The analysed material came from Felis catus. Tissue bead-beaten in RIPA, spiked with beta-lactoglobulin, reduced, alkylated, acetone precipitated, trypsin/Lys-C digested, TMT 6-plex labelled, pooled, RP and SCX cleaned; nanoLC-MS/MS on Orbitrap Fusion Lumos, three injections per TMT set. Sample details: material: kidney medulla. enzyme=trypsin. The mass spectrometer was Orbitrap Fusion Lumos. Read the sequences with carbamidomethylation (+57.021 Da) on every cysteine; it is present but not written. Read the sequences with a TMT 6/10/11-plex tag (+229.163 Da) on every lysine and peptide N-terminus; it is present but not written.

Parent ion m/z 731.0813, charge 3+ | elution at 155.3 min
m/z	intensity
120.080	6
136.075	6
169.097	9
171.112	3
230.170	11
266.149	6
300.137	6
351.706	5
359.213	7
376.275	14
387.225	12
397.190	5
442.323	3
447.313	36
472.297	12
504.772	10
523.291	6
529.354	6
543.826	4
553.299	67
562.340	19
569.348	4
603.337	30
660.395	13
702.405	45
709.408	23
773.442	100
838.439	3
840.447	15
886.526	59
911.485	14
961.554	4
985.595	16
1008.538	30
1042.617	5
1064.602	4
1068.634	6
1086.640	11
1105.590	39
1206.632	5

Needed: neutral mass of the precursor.
Neutral mass: 2190.222 Da; formula: (m/z − 1.00728) × 3.

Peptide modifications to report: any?
No, there is none to report.

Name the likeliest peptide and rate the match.
ELMVALVTPPAMFDAK
ID confidence: confident, 99%
Could also be: nothing close

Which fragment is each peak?
376.28 [y1] | 447.31 [y2] | 562.34 [y3] | 709.41 [y4] | 840.45 [y5] | 911.49 [y6] | 1008.54 [y7] | 504.77 [y7++] | 1105.59 [y8] | 553.30 [y8++] | 1206.63 [y9] | 359.21 [b1] | 472.30 [b2] | 603.34 [b3] | 702.41 [b4] | 773.44 [b5] | 886.53 [b6] | 985.60 [b7] | 1086.64 [b8] | 1068.63 [b8-H2O] | 169.10 [internal PA] | 171.11 [internal VA] | 266.15 [internal PPA] | 300.14 [internal PAM] | 397.19 [internal PPAM] | 120.08 [F immonium] | 230.17 [whole tag]

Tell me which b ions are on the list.
b1, b2, b3, b4, b5, b6, b7 and b8.

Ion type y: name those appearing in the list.
y1, y2, y3, y4, y5, y6, y7, y8 and y9.

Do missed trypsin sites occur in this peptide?
No missed cleavages.

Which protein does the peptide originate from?
Annexin (ANXA3, A0ABI7Z9A7), residues 228 to 243.